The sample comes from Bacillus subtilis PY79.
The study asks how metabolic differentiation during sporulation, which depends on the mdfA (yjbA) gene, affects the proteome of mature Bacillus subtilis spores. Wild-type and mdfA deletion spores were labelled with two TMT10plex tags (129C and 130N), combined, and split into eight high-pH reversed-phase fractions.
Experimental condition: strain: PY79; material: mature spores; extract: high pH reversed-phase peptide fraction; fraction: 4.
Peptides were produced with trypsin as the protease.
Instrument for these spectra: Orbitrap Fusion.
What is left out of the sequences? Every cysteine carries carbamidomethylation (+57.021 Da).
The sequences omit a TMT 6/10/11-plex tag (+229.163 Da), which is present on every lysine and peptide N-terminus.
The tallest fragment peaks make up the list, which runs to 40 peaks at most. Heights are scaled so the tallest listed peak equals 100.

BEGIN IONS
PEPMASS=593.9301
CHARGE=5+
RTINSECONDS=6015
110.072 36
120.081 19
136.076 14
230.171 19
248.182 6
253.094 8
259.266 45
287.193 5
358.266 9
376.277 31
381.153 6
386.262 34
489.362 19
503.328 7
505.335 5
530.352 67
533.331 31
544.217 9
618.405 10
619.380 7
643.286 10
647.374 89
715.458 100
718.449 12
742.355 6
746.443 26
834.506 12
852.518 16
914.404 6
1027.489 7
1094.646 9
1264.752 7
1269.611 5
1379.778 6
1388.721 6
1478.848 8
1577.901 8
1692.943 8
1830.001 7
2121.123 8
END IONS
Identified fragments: 376.277 y1 +K, 489.362 y2 +I, 618.405 y3 +E, 715.458 y4 +P, 852.518 y5 +H, 1094.646 y7 +LE, 1264.752 y9 +GI, 1379.778 y10 +N(deam), 1478.848 y11 +V, 1692.943 y13 +DV, 1830.001 y14 +H, 2121.123 y17 +YGA, 287.193 b1 +G, 386.262 b2 +V, 533.331 b3 +F, 647.374 b4 +N, 746.443 b5 +V, 1388.721 b11, 834.506 y5-H2O, 358.266 a2, 505.335 a3, 619.380 a4, 718.449 a5, 253.094 internal HD, 381.153 internal GAHD, 110.072 imm(H), 120.081 imm(F), 136.076 imm(Y), 230.171 tag ion
Proposed sequence: GVFNVVYGAHDVVN(deam)GILEHPEIK
Confidence: 98%
Also possible: none in contention
Modified residues: deamidation on N14
Intensity explained: 76%
Cleavages seen: 18 of 22
Organism: Bacillus subtilis
Order not shown by the fragments: Y7-A9, G15-I16, L17-E18